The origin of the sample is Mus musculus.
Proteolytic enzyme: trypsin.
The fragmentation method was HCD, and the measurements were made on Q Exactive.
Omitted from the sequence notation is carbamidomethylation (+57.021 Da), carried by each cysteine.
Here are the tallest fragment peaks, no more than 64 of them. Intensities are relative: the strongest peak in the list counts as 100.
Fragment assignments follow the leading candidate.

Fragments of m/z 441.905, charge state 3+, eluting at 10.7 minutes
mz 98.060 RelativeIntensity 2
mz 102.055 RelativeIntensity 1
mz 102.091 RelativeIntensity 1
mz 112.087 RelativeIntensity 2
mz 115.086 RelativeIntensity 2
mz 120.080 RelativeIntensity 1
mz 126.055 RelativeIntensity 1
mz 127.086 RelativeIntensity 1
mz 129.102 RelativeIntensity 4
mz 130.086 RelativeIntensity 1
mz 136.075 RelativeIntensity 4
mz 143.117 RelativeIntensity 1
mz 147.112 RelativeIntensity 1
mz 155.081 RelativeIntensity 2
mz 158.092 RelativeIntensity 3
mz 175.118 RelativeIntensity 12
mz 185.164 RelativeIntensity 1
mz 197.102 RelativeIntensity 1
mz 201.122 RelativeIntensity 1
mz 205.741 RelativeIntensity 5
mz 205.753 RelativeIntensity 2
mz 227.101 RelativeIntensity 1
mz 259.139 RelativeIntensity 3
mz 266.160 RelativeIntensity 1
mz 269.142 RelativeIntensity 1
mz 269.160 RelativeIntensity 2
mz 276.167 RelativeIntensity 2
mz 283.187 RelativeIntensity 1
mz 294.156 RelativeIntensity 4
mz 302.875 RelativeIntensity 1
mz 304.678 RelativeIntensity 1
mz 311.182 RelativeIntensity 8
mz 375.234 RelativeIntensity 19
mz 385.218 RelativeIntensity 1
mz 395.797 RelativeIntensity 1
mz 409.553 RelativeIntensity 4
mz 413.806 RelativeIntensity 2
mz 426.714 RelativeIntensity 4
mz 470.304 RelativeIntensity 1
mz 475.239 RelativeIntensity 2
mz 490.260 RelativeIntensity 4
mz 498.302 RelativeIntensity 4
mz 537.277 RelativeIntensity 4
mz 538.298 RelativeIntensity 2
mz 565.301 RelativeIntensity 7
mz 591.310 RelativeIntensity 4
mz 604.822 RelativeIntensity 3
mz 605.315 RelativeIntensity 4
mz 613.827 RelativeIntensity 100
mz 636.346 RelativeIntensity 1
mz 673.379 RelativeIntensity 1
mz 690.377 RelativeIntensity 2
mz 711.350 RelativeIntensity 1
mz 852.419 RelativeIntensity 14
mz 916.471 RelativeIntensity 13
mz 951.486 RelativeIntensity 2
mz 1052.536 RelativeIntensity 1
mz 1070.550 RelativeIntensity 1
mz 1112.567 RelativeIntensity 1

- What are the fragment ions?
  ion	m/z
y1	175.118
y2	276.167
y3	375.234
y4	490.260
y5	591.310
y6	690.377
y8	916.471
y10++	565.301
y11++	613.827
y11+++	409.553
b9++	475.239
y1-NH3	158.092
y2-NH3	259.139
y10-NH3	1112.567
y11-H2O++	604.822
y11-NH3++	605.315
internal-PG-CO	127.086
internal-PG	155.081
internal-VT	201.122
internal-PE	227.101
internal-PGR	311.182
internal-PGRPE	537.277
internal-PGRPEV	636.346
imm E	102.055
imm R-NH3	112.087

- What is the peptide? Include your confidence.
  PPGRPEVTDVTR, probability 98%